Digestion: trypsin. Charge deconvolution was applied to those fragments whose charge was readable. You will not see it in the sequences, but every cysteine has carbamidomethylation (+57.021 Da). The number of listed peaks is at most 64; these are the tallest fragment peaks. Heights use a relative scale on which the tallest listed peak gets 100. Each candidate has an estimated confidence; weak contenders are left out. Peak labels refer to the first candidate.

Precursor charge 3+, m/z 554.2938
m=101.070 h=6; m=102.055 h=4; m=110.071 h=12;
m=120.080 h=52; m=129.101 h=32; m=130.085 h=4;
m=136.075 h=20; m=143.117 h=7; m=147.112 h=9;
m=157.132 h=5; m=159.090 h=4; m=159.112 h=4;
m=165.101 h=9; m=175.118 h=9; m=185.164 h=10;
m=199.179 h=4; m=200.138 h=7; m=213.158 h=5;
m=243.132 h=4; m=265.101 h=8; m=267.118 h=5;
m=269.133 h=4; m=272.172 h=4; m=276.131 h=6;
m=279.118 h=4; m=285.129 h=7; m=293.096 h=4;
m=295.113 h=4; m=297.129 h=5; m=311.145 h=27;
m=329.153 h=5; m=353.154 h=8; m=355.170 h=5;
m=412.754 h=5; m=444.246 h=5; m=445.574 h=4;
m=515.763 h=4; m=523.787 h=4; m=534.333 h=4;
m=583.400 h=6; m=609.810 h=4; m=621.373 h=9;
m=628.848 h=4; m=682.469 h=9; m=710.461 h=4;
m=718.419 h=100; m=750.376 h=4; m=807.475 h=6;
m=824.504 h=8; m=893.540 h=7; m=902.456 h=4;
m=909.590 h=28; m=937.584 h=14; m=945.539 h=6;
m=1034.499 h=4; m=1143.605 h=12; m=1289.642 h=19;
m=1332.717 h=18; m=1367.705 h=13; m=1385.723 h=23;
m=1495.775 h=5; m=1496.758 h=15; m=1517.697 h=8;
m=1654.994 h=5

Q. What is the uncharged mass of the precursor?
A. The value is 1659.860 Da, the product of (m/z − 1.00728) and 3.

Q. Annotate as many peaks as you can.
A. 175.118 [y1], 902.456 [y7], 515.763 [y8++], 1143.605 [y9], 628.848 [y10++], 1385.723 [y11], 276.131 [b2], 1367.705 [y11-H2O], 1495.775 [y12-H2O], 1496.758 [y12-NH3], 101.070 [imm Q], 102.055 [imm E], 120.080 [imm F]

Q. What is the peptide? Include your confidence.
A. {"FQELLQDLDKQQR": "almost certain, 99%"}